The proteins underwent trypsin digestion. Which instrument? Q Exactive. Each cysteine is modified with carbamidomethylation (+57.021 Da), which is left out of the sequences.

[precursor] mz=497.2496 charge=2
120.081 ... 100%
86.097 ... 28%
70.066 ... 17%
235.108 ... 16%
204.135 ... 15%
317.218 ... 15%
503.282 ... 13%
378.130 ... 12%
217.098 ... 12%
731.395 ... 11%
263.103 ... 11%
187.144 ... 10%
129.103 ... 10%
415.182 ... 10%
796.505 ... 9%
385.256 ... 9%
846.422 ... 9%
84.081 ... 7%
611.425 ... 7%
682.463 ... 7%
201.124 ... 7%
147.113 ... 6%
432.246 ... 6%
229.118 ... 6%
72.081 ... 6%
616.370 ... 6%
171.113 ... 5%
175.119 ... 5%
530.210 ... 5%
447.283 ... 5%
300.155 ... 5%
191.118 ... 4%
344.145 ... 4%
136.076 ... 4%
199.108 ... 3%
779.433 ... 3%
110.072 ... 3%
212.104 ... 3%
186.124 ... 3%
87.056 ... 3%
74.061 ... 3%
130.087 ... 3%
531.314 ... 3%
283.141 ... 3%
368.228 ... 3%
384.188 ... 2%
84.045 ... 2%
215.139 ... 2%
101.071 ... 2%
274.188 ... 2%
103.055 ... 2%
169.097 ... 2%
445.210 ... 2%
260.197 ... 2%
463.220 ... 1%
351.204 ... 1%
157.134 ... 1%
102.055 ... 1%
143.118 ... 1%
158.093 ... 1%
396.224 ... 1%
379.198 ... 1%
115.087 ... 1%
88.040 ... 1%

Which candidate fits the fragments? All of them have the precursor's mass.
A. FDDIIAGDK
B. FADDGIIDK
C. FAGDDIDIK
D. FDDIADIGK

D
Per candidate, the matched b and y ions number 7 for A, 2 for B, 3 for C and 10 for D.

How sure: confident, 99%
Peak labels:
mz,ion
147.113,y1
204.135,y2
317.218,y3
432.246,y4
503.282,y5
616.370,y6
731.395,y7
846.422,y8
263.103,b2
378.130,b3
129.103,y1-H2O
130.087,y1-NH3
186.124,y2-H2O
235.108,a2
143.118,int. IG-CO
171.113,int. IG
201.124,int. DI-CO
229.118,int. DI
300.155,int. DIA
344.145,int. DDI
415.182,int. DDIA
84.081,immonium K-NH3
86.097,immonium L/I
88.040,immonium D
120.081,immonium F